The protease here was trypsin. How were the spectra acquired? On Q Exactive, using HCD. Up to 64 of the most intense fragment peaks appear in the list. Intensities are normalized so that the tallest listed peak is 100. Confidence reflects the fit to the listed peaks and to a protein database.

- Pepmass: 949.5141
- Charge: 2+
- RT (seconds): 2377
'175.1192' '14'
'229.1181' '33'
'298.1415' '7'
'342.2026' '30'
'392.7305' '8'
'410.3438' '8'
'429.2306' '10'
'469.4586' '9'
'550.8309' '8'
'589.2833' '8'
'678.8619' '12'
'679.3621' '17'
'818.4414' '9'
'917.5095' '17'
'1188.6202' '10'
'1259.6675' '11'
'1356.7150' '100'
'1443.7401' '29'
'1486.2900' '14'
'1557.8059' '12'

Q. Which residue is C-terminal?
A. Arginine (R)

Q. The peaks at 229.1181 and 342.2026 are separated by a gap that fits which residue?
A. The spacing comes out at 113.0845. That corresponds to leucine or isoleucine (L/I), residue mass 113.0841.

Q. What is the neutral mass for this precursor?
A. Take the m/z, subtract 1.00728, multiply what remains by 2, and you get 1897.014 Da.

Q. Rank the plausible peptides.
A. VELLSPAGDVVSSALSTPR
ID confidence: near certain

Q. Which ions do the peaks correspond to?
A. y1 175.1192; b2 229.1181; b3 342.2026; y14++ 678.8619; y14++ isotope 679.3621; y8 818.4414; y9 917.5095; y12 1188.6202; y13 1259.6675; y14 1356.7150; y15 1443.7401

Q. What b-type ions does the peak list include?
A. b2 and b3.

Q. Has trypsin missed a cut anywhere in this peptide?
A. It has none.

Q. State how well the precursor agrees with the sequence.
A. Since the calculated m/z is 949.5151, the error works out to -1.1 ppm.

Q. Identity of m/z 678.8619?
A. m/z 678.8619 is y14++: the last 14 residues (PAGDVVSSALSTPR), charge 2+.